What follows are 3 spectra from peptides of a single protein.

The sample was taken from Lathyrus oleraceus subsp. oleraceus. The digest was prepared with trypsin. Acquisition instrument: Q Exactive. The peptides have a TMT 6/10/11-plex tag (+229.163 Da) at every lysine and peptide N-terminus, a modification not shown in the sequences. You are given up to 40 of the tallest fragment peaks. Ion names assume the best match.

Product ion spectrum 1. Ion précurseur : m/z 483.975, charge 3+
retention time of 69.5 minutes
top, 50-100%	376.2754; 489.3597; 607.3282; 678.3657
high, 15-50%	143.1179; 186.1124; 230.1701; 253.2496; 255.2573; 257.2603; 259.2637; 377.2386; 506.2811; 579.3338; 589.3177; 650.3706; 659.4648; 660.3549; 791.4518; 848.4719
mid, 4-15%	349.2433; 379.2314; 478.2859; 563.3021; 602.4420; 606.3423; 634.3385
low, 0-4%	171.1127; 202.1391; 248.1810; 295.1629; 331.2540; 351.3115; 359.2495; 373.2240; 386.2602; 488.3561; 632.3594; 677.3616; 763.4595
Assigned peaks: {"internal-IG-CO": 143.12, "internal-IG": 171.11, "intact tag": 230.17, "a1": 349.24, "y1-NH3": 359.25, "y1": 376.28, "b1": 377.24, "a2": 478.29, "y2": 489.36, "b2": 506.28, "a3": 579.33, "b3-H2O": 589.32, "y3": 602.44, "b3": 607.33, "a4": 650.37, "y4": 659.46, "b4-H2O": 660.35, "b4": 678.37, "a5": 763.46, "b5": 791.45, "b6": 848.47}
Candidate peptides:
1. FETAIGILK 99%

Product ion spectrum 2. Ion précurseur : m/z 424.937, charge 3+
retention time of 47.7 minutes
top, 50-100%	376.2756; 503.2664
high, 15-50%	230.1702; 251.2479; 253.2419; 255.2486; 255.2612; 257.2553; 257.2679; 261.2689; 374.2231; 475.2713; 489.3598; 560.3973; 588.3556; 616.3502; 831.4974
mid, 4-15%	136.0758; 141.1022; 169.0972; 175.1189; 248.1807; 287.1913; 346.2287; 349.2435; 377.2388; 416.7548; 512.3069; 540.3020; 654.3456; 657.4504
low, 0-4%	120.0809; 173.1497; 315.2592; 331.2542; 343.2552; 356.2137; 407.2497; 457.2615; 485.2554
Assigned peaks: {"internal-PA-CO": 141.10, "internal-PA": 169.10, "intact tag": 230.17, "b1": 287.19, "a2": 346.23, "b2-H2O": 356.21, "b2": 374.22, "y1": 376.28, "a3": 475.27, "b3-H2O": 485.26, "y2": 489.36, "b3": 503.27, "y3": 560.40, "a4": 588.36, "b4": 616.35, "y4": 657.45}
Candidate peptides:
1. GSELPALK 99%

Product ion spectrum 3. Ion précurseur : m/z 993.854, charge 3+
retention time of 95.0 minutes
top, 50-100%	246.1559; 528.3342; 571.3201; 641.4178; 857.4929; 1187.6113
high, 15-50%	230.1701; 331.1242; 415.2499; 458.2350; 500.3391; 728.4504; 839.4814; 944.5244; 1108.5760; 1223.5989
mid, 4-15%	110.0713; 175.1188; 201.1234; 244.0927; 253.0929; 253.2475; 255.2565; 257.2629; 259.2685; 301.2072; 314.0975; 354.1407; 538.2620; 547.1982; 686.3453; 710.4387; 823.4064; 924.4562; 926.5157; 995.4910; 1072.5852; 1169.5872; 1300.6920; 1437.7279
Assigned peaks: {"Imm-H": 110.07, "y1": 175.12, "internal-LS": 201.12, "intact tag": 230.17, "internal-QD": 244.09, "y2": 246.16, "internal-HD": 253.09, "b1": 301.21, "internal-SQD": 331.12, "internal-THD": 354.14, "b2": 415.25, "y4": 458.24, "a3": 500.34, "b3": 528.33, "y5": 571.32, "b4": 641.42, "y6": 686.35, "b5-H2O": 710.44, "b5": 728.45, "y7": 823.41, "b6-H2O": 839.48, "b6": 857.49, "y8": 924.46, "b7-H2O": 926.52, "b7": 944.52, "y9": 995.49, "b8": 1072.59, "y10": 1108.58, "b9": 1187.61, "y11": 1223.60, "b10": 1300.69, "y13": 1437.73}
Candidate peptides:
1. ANLLSESQDILETIDLATHDIPDAR 99%

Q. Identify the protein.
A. ATP synthase 24 kDa subunit, mitochondrial (KIW84_071369, A0A9D4VI41, Pisum sativum).

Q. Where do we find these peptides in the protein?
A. GSELPALK (122-129), FETAIGILK (145-153), ANLLSESQDILETIDLATHDIPDAR (181-205).

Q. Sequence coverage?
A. That is 42 of 328 residues, so 13%.